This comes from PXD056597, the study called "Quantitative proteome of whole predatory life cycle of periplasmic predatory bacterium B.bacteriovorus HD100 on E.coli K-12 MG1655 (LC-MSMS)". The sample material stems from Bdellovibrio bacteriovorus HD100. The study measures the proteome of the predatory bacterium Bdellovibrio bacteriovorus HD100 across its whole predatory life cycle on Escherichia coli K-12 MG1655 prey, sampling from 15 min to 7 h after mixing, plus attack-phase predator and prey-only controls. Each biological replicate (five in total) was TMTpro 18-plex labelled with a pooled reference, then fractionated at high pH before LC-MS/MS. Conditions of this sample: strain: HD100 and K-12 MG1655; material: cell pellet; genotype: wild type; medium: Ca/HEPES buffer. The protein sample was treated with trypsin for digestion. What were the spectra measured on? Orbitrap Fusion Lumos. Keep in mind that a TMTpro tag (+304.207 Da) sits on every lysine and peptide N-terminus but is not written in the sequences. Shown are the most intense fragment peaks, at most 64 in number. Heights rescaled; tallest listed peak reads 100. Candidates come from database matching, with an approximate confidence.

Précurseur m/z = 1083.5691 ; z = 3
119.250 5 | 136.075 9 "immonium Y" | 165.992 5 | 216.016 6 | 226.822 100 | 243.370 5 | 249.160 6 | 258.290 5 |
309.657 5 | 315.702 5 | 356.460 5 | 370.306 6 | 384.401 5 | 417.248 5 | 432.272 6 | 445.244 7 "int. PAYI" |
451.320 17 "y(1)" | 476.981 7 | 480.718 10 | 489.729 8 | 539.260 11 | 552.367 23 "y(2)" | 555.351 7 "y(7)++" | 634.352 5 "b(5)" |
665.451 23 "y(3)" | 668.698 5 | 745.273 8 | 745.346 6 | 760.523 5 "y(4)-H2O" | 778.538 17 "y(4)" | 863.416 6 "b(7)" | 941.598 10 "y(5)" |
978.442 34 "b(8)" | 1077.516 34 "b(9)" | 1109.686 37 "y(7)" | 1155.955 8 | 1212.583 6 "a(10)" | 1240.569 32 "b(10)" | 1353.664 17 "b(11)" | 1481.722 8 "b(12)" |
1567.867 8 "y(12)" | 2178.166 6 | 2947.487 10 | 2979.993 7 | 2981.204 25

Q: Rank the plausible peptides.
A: GTGGGNDDVYIQSIGNTGEPAYILTK (99%)

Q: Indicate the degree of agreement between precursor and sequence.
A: Error in ppm: -0.1 (calculated m/z 1083.5692).